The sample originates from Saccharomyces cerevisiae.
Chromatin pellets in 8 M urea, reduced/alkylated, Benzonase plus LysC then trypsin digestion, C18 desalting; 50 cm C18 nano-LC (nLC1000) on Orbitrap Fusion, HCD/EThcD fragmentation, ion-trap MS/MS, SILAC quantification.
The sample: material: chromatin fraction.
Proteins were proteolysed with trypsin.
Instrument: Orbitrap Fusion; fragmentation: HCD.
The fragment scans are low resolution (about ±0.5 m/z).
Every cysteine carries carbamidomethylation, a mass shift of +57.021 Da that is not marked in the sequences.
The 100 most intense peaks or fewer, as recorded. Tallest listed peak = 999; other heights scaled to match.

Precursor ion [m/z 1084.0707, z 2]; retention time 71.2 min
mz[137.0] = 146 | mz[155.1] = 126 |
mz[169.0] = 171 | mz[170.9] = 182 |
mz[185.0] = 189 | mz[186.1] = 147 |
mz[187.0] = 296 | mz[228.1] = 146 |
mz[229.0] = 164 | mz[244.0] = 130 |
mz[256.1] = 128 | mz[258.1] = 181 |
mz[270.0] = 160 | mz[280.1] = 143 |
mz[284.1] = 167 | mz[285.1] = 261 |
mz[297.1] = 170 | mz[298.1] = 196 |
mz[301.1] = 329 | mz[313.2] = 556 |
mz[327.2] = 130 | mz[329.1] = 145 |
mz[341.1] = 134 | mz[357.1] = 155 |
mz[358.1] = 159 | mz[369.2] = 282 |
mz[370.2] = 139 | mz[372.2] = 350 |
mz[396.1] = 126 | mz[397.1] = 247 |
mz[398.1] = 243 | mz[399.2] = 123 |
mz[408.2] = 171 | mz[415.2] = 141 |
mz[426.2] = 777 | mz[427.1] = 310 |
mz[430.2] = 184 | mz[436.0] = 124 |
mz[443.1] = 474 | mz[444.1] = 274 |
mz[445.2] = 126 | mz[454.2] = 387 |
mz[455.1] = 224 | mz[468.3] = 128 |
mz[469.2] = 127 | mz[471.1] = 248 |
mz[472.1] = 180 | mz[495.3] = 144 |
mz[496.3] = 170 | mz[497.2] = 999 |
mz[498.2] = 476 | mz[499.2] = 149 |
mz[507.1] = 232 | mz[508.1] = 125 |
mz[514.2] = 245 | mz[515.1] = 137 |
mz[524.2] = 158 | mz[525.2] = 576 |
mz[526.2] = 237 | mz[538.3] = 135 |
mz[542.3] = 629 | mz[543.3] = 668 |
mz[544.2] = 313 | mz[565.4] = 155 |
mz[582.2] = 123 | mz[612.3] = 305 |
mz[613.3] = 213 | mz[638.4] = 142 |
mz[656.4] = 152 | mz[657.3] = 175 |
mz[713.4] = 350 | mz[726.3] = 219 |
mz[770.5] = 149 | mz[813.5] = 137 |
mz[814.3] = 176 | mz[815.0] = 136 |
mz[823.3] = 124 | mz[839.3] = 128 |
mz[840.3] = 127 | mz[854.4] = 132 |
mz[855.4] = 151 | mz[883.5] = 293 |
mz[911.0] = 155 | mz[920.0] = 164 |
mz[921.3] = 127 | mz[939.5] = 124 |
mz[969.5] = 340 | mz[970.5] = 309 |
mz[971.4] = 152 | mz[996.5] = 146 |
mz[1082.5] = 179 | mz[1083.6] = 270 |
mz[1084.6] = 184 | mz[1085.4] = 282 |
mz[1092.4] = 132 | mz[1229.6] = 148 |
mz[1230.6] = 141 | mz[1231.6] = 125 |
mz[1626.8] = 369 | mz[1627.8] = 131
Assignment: VAGENAPSIVFIDEIDAIGTK[+8.0142], 0.99
Precursor error: -1.4 ppm | Cleavages seen: 15 of 20 | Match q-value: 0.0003 | From protein: 26S proteasome regulatory subunit 4 homolog (RPT2, P40327) | Residues: 270-290 | Taxon: Saccharomyces cerevisiae | Measured neutral mass: 2166.127 Da
Annotation: 137.0 y(1)-H2O+, 155.1 y(1)+, 228.1 b(3)+, 256.1 y(2)+, 313.2 y(3)+, 329.1 a(4)+, 357.1 b(4)+, 408.2 y(4)-H2O+, 426.2 y(4)+, 427.1 y(4)+ iso1, 443.1 a(5)+, 454.2 b(5)-NH3+, 471.1 b(5)+, 497.2 y(5)+, 514.2 a(6)+, 524.2 b(6)-H2O+, 525.2 b(6)-NH3+, 526.2 b(6)-NH3+ iso1, 542.3 b(6)+, 612.3 y(6)+, 726.3 b(8)+, 813.5 y(15)++, 839.3 b(9)+, 854.4 y(8)+, 969.5 y(9)+, 1229.6 y(11)+, 1230.6 y(11)+ iso1